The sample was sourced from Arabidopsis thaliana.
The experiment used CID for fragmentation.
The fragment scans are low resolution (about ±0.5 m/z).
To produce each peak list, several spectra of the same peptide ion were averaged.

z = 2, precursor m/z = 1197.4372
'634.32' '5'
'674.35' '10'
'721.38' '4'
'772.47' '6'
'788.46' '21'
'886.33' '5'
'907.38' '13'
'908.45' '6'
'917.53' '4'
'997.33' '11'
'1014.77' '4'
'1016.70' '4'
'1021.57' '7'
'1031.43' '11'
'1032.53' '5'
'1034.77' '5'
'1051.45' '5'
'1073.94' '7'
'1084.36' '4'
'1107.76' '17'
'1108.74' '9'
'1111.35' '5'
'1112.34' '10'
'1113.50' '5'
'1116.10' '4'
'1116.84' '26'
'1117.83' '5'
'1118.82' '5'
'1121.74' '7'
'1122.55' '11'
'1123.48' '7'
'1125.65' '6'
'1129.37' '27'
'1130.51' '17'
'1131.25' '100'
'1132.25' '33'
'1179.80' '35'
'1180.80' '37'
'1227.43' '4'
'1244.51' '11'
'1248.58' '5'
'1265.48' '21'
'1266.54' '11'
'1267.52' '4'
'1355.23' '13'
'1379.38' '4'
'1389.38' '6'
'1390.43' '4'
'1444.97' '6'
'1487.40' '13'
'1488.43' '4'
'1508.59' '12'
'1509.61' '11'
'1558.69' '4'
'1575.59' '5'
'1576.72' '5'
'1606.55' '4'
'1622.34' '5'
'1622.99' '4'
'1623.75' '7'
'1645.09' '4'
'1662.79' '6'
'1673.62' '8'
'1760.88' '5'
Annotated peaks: [(634.32, "b5+"), (674.35, "y6-H3PO4+"), (721.38, "b6+"), (788.46, "y14-H3PO4++ or y7-H3PO4+"), (886.33, "y7+"), (907.38, "b8+"), (908.45, "b8+ isotope"), (917.53, "y8-H3PO4+"), (997.33, "y8-H2O+"), (1021.57, "b9+"), (1031.43, "y9-H3PO4+"), (1032.53, "y9-H3PO4+ isotope"), (1111.35, "y9-H2O+"), (1112.34, "y9-NH3+"), (1113.50, "y9-NH3+ isotope"), (1122.55, "a10+"), (1129.37, "y9+"), (1130.51, "y9+ isotope"), (1131.25, "y19-H2O++"), (1227.43, "y10-NH3+"), (1244.51, "y10+"), (1248.58, "b11-NH3+"), (1265.48, "b11+"), (1266.54, "b11+ isotope"), (1487.40, "y12+"), (1488.43, "y12+ isotope"), (1508.59, "b13+"), (1509.61, "b13+ isotope"), (1575.59, "y14-H3PO4+"), (1576.72, "y14-H3PO4+ isotope"), (1673.62, "y14+")]
Likeliest peptide: (me2)-SLEEM(ox)SGENEDNENSNNDS(ph)R
Confidence: 60%
Also possible: (me2)-SLEEM(ox)SGENEDNENS(ph)NNDSR (40%)
These differ only in where the modification sits.
Species: Arabidopsis thaliana